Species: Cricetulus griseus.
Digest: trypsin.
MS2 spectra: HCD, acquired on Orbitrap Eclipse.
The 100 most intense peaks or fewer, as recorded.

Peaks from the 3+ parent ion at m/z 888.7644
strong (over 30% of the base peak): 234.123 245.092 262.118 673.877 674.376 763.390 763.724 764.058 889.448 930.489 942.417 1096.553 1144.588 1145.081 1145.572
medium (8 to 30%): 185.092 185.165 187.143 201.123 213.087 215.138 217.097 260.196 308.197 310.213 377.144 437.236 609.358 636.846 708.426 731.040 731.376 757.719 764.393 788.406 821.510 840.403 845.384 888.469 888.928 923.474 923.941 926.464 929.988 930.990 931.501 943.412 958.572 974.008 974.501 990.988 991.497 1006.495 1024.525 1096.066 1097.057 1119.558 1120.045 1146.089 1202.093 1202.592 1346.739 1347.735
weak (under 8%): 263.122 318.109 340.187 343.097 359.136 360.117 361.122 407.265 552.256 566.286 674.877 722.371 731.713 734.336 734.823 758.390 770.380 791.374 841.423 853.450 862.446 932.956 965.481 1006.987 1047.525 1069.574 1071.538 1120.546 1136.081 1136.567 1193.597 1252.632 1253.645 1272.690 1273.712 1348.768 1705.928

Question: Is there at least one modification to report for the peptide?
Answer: No modification to report.

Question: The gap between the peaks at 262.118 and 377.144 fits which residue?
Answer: The gap is 115.026, which matches aspartate (D), residue mass 115.027.

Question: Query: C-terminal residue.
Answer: Lysine, K.

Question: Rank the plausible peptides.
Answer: NFDPPIEEFNDPYQHLVTTFIK, very strong, 99%

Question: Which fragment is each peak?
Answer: int. DP-CO 185.092; int. VT 201.123; int. DP 213.087; a2 234.123; b2-NH3 245.092; y2 260.196; b2 262.118; b2 iso1 263.122; int. PPI 308.197; int. PIE 340.187; b3-H2O 359.136; b3-NH3 360.117; b3 377.144; y3 407.265; int. PPIE 437.236; y5 609.358; y11^2 673.877; y11^2 iso1 674.376; y11^2 iso2 674.877; y6 708.426; y19^3 763.390; y19^3 iso1 763.724; y19^3 iso2 764.058; y19^3 iso3 764.393; y13^2 788.406; y7 821.510; y15^2 926.464; b8 942.417; b8 iso1 943.412; y8 958.572; y16^2 990.988; y16^2 iso1 991.497; y17^2 1047.525; y18^2 1096.066; y19-NH3^2 1136.081; y19^2 1144.588; y19^2 iso1 1145.081; y20-NH3^2 1193.597; y20^2 1202.093; y20^2 iso1 1202.592; y11 1346.739; y11 iso1 1347.735